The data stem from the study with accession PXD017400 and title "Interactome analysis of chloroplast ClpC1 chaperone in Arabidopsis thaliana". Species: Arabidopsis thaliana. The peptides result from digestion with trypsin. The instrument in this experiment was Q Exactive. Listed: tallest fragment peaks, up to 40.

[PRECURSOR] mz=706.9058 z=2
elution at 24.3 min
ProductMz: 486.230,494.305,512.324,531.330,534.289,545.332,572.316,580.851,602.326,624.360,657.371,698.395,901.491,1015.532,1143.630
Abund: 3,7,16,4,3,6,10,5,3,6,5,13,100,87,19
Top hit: VGLKNPNRPIASF, probability 0.99
Chemical formula: C64H105N19O17; Cleavages seen: 8 of 12; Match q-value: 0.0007; Observed mass: 1411.797 Da; Cleavage: one end was not made by the enzyme; Residues whose order the peaks leave open: G2-L3, P6-R8, P9-I10
Peak assignments: y8+ 901.491; y9+ 1015.532; y10+ 1143.630; b5+ 512.324; prec-NH3++ 698.395; y10++ 572.316; b5-H2O+ 494.305; b12++ 624.360; b10++ 545.332; y12++ 657.371; b11++ 580.851; y5+ 534.289